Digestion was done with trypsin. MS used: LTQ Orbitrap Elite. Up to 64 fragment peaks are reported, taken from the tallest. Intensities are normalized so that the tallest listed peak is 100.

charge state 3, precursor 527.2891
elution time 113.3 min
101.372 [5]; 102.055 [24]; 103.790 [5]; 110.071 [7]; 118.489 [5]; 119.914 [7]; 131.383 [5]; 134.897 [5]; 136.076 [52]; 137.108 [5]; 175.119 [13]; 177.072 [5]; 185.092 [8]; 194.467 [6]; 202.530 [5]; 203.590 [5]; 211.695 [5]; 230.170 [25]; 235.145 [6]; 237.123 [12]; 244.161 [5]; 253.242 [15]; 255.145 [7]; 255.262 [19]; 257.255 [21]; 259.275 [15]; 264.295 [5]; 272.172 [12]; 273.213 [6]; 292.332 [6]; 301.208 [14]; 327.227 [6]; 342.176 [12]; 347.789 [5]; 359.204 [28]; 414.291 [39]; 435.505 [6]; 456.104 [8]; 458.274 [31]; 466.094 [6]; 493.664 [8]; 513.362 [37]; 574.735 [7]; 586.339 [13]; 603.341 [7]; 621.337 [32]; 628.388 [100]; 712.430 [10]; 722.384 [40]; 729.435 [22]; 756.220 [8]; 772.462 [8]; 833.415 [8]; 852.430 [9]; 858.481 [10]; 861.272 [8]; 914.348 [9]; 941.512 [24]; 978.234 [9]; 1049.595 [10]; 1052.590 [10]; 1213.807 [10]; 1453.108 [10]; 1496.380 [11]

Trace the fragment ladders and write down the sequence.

Precursor neutral mass is 1578.845 Da (m/z 527.2891, charge state 3+).

In the y series, reading runs from the C-terminus and begins at water plus a proton (19.018):
y1 175.119: +156.101 = R
y2 272.172: +97.053 = P
y3 359.204: +87.032 = S
y4 458.274: +99.070 = V
y5 621.337: +163.063 = Y
y6 722.384: +101.047 = T
Last y -> MH+ (whole peptide): 857.47 = a gap that this step does not resolve

b fragments, read from the N-terminus, starting with one proton (1.007):
b1 301.208: +300.201 = A with the terminal +229.16
b2 414.291: +113.083 = L/I
b3 513.362: +99.071 = V
b4 628.388: +115.026 = D
b5 729.435: +101.047 = T
b6 858.481: +129.046 = E

The peptide [+229.1629]-ALVDTETYVSPR is the match, with a theoretical mass of 1578.846 Da. The steps do not tell L from I, so the letters chosen there are not shown by the ladders.

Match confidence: 99%
Labelled peaks: 175.119 y1 | 272.172 y2 | 359.204 y3 | 458.274 y4 | 621.337 y5 | 722.384 y6 | 301.208 b1 | 414.291 b2 | 513.362 b3 | 628.388 b4 | 729.435 b5 | 858.481 b6 | 255.145 y2-NH3 | 342.176 y3-NH3 | 833.415 y7-H2O | 941.512 b7-H2O | 273.213 a1 | 185.092 int. SP | 102.055 imm E | 136.076 imm Y | 230.170 whole tag